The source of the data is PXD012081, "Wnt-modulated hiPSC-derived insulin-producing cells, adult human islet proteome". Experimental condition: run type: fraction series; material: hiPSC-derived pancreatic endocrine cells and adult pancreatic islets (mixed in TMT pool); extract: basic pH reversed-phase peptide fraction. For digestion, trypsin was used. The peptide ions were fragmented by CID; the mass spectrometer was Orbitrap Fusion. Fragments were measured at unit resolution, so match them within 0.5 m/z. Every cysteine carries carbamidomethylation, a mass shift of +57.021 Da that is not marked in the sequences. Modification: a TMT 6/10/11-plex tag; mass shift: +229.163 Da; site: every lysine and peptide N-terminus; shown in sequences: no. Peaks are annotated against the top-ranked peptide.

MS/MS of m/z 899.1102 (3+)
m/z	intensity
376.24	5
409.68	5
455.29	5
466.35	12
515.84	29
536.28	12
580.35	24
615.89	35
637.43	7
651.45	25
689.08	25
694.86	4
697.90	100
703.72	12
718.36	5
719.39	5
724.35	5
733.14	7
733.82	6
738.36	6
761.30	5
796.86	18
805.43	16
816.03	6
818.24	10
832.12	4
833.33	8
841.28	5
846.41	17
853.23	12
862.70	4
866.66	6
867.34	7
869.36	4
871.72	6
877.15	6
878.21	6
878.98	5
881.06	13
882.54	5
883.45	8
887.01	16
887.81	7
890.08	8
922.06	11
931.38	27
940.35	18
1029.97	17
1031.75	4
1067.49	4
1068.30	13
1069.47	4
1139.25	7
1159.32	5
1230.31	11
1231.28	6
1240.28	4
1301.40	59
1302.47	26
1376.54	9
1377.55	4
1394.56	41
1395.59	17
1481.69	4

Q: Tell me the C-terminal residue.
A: That is lysine (K).

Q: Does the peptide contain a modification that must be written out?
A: No, none to report.

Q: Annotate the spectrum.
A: [(376.24, "y(1)"), (536.28, "y(2)"), (738.36, "y(4)"), (853.23, "y(5)"), (940.35, "y(6)"), (1068.30, "y(7)"), (1139.25, "y(8)"), (1240.28, "y(9)"), (1394.56, "y(11)"), (697.90, "y(11)^2"), (833.33, "y(14)^2"), (1031.75, "y(18)^2"), (761.30, "b(4)"), (818.24, "b(5)"), (931.38, "b(6)"), (466.35, "b(6)^2"), (515.84, "b(7)^2"), (1159.32, "b(8)"), (580.35, "b(8)^2"), (1230.31, "b(9)"), (615.89, "b(9)^2"), (1301.40, "b(10)"), (651.45, "b(10)^2"), (922.06, "b(16)^2"), (1029.97, "b(18)^2"), (1376.54, "y(11)-18"), (724.35, "y(12)-18^2"), (719.39, "b(12)-18^2"), (805.43, "b(14)-18^2"), (869.36, "b(15)-18^2"), (1069.47, "y(7) isotope"), (1231.28, "b(9) isotope"), (1302.47, "b(10) isotope"), (1395.59, "y(11) isotope")]

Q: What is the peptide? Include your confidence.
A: CENQGLVEAAPGTAQSDTTCK
Confidence: high
Competing matches: none close